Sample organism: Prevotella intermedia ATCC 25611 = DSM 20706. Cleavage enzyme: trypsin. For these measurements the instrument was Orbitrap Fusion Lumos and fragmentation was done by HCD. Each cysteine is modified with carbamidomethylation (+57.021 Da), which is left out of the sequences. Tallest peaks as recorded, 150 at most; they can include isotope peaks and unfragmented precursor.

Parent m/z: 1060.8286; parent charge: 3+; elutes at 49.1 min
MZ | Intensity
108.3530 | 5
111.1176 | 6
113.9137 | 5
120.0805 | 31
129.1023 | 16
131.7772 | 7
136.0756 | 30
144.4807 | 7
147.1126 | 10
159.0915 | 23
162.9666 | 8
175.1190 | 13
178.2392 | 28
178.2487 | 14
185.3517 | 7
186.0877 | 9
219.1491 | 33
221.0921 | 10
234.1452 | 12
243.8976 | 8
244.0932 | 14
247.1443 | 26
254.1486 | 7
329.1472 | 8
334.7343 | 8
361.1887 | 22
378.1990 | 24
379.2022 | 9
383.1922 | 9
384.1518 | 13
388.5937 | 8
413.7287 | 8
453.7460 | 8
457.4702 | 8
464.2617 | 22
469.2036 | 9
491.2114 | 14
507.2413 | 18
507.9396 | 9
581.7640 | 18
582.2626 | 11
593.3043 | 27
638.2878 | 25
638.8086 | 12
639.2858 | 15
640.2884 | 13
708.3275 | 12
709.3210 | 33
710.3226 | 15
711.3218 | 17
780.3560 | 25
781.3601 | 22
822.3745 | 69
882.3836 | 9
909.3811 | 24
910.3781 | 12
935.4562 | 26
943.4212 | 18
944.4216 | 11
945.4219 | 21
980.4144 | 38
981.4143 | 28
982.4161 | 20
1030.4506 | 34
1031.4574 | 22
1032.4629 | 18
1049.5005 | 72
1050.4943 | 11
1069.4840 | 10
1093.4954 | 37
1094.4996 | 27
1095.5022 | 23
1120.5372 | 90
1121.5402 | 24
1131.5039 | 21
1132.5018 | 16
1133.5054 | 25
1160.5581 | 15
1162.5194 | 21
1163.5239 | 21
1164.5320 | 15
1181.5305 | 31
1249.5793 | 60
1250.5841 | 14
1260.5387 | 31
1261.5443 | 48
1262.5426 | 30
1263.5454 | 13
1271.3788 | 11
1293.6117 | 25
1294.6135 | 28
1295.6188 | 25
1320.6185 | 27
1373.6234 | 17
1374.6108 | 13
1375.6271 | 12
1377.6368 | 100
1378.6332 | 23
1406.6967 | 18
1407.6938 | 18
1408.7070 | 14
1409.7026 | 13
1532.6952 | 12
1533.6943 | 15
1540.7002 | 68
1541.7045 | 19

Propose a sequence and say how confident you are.
KGSSPECYAISLLNEGTIETSYAAMEGSSK, probability 99%

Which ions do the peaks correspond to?
129.10	y1-18
136.08	imm. Y
147.11	y1
234.15	y2
329.15	int(GSSP)
378.20	y4
379.20	y4 iso1
507.24	y5
581.76	b11-18^2
582.26	b11-18^2 iso1
638.29	y6
639.29	y6 iso1
640.29	y6 iso2
709.32	y7
710.32	y7 iso1
780.36	y8
781.36	y8 iso1
909.38	b8
910.38	b8 iso1
943.42	y9
944.42	y9 iso1
980.41	b9
981.41	b9 iso1
982.42	b9 iso2
1030.45	y10
1031.46	y10 iso1
1032.46	y10 iso2
1093.50	b10
1094.50	b10 iso1
1095.50	b10 iso2
1131.50	y11
1132.50	y11 iso1
1162.52	b11-18
1163.52	b11-18 iso1
1164.53	b11-18 iso2
1260.54	y12
1293.61	b12
1294.61	b12 iso1
1295.62	b12 iso2
1373.62	y13
1406.70	b13
1407.69	b13 iso1
1408.71	b13 iso2
1409.70	b13 iso3